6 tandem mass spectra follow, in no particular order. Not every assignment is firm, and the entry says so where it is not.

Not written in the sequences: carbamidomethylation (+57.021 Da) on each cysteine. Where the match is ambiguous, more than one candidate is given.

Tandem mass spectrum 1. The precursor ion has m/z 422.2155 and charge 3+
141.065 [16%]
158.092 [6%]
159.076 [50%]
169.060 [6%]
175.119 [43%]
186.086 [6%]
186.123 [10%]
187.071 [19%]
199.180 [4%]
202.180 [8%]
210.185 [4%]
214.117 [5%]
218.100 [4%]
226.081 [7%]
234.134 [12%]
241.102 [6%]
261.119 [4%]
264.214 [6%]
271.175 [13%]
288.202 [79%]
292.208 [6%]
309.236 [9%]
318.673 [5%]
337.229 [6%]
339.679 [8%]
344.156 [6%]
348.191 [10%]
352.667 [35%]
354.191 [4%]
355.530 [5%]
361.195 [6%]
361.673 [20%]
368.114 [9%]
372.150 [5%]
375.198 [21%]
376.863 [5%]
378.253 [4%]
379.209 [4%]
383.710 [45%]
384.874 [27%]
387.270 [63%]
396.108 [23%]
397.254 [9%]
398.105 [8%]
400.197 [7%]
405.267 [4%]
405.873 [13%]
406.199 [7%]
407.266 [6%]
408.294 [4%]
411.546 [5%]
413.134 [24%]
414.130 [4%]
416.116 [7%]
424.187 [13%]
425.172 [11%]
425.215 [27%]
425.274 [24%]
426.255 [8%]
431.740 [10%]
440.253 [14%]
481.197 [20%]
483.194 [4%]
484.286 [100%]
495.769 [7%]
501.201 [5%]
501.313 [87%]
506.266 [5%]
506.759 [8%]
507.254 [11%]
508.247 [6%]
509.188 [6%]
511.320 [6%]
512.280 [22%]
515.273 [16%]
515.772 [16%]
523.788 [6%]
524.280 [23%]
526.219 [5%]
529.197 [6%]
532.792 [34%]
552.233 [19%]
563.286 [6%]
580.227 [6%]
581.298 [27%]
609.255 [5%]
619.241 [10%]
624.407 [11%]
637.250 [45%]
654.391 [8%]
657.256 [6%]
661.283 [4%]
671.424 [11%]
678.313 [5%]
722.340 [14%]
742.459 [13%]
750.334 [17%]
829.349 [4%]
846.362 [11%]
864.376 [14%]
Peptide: no reliable match
Measured neutral mass: 1263.625 Da

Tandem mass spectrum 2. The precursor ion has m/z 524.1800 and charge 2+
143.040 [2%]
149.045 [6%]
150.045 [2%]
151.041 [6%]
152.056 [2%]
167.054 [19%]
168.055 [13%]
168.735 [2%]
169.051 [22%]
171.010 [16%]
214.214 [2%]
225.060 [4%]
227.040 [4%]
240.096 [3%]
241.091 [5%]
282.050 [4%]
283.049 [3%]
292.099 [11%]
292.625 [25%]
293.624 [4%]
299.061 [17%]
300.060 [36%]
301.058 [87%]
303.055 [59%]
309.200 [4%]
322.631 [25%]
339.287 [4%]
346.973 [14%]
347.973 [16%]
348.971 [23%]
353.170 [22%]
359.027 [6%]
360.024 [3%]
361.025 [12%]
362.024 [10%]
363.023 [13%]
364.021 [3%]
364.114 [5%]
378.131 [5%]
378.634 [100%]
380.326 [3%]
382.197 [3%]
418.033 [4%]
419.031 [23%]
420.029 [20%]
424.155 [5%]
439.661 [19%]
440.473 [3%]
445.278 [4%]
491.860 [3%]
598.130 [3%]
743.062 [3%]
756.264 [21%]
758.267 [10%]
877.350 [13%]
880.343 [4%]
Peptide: none found
Measured neutral mass: 1046.345 Da

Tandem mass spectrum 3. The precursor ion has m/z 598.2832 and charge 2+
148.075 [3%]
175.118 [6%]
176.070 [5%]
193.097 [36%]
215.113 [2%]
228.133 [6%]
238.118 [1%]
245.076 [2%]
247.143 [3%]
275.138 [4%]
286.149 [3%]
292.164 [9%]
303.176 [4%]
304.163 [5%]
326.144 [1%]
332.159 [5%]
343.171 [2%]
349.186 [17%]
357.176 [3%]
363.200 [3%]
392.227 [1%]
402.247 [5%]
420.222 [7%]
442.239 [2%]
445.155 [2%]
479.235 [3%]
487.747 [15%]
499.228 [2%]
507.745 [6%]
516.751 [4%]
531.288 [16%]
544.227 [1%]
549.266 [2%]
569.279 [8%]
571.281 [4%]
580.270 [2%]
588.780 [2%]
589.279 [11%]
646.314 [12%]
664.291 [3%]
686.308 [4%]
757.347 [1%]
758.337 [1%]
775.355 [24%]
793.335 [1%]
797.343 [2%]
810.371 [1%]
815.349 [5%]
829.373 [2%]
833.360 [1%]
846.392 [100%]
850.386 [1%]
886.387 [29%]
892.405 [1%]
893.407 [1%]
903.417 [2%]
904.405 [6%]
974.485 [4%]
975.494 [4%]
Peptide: no confident match
Measured neutral mass: 1194.552 Da

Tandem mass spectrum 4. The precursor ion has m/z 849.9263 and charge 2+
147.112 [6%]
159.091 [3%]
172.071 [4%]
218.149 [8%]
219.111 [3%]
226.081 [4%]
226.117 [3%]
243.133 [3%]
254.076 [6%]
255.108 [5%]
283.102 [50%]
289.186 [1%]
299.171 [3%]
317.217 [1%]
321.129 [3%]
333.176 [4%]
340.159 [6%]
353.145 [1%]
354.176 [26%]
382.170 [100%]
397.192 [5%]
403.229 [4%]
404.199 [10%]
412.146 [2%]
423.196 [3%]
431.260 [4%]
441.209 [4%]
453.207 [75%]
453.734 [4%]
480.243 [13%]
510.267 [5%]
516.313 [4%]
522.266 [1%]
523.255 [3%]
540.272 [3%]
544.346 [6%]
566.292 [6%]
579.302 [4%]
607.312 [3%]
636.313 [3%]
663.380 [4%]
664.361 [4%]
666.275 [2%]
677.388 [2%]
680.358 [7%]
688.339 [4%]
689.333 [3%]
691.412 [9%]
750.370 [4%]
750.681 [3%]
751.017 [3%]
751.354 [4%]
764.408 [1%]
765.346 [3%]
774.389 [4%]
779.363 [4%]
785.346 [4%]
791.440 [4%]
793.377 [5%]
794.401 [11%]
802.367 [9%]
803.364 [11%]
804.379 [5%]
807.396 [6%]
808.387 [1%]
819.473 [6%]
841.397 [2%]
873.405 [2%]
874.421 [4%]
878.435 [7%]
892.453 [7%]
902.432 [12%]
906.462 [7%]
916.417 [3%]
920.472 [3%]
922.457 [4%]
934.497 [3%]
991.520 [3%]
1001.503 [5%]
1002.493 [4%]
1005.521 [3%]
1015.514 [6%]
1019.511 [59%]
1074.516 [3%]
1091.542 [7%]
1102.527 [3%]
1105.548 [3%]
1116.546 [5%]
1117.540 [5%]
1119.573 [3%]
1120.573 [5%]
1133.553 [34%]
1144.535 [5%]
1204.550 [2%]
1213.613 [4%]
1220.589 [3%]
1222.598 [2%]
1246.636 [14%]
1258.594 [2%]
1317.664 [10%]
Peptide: none found
Measured neutral mass: 1697.838 Da

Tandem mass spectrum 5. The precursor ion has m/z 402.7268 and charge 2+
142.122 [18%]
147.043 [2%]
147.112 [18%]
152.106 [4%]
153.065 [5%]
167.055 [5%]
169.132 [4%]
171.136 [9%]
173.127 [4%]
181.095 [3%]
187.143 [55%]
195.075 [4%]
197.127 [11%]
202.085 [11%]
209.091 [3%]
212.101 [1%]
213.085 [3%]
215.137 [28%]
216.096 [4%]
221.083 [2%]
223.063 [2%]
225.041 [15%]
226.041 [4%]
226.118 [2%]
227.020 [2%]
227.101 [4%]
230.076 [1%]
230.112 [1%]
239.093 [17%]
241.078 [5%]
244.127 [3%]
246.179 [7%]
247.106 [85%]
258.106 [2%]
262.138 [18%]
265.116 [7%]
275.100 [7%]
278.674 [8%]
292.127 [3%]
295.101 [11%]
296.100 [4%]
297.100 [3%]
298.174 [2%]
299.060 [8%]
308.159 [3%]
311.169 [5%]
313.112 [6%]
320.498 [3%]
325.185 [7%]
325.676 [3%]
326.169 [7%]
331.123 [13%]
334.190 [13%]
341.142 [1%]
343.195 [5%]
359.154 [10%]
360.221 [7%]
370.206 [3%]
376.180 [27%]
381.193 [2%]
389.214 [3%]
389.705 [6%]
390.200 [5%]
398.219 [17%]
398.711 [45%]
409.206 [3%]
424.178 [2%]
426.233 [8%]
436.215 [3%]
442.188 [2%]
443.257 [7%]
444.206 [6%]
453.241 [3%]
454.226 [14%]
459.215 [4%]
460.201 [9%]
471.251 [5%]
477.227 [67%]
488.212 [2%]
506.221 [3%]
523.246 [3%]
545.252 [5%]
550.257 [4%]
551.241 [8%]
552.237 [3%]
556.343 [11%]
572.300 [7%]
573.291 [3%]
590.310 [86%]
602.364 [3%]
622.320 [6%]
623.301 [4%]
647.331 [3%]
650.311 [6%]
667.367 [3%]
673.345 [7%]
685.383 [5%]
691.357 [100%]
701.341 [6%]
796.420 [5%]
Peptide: LVKSN(deam)DK (fairly high, 95%)
PTMs: deamidation on N5; Theoretical neutral mass: 803.4389 Da; Cleavages seen: 3 of 6; Measured neutral mass: 803.439 Da
Marked peaks: 147.112: y1, 262.138: y2, 691.357: y6, 244.127: y2-H2O, 359.154: y3-H2O, 673.345: y6-H2O

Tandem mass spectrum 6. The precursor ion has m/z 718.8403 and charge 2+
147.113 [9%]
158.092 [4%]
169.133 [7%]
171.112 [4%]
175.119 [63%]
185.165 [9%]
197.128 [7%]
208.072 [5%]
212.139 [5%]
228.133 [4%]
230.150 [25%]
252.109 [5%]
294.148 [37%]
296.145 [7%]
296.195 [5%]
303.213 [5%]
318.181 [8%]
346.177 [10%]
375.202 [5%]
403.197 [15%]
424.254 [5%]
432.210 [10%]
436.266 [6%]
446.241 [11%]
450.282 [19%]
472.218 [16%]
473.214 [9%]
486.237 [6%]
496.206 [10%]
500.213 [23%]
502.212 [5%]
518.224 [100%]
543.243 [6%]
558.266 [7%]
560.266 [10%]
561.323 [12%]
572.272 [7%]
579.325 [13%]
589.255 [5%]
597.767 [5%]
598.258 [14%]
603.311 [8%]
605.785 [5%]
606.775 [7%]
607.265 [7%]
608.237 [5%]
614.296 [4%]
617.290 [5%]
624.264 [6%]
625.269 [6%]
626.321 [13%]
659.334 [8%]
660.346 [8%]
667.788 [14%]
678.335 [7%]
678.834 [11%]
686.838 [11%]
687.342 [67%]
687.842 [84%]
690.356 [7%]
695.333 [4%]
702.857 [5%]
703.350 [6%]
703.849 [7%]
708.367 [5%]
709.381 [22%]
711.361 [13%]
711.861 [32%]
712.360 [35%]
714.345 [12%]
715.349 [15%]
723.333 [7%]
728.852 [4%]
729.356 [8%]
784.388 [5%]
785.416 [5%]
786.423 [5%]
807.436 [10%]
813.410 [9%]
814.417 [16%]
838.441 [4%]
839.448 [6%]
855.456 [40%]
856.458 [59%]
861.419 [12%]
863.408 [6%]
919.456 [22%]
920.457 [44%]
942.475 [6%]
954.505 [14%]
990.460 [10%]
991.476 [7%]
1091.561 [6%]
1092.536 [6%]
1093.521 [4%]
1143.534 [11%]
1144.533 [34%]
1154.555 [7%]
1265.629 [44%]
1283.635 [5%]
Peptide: unknown
Measured neutral mass: 1435.666 Da

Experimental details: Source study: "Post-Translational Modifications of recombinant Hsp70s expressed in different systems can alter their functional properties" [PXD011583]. The experiment used Q Exactive as its mass spectrometer.